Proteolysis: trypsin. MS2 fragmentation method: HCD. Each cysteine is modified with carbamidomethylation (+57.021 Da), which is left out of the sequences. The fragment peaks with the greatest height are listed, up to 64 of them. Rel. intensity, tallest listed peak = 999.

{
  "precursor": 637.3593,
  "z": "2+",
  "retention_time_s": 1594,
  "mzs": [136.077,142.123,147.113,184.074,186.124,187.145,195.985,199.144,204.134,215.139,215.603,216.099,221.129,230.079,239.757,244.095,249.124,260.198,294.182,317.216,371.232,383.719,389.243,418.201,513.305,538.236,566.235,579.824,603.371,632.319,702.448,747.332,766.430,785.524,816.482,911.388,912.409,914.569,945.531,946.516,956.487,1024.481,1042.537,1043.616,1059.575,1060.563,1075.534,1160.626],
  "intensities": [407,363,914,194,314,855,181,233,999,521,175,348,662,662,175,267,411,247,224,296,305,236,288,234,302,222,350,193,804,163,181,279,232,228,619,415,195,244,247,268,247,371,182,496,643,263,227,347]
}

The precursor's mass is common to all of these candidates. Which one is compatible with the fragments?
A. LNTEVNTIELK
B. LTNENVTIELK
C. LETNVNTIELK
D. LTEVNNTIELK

The answer is B. b and y ions matched in the spectrum: 7 for A, 10 for B, 6 for C and 7 for D.

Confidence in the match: 90%
Matched peaks:
y1	147.113
y2	260.198
y3	389.243
y5	603.371
y6	702.448
y7	816.482
y8	945.531
y9	1059.575
y10	1160.626
b2	215.139
y3-18	371.232
y9-17	1042.537
a2	187.145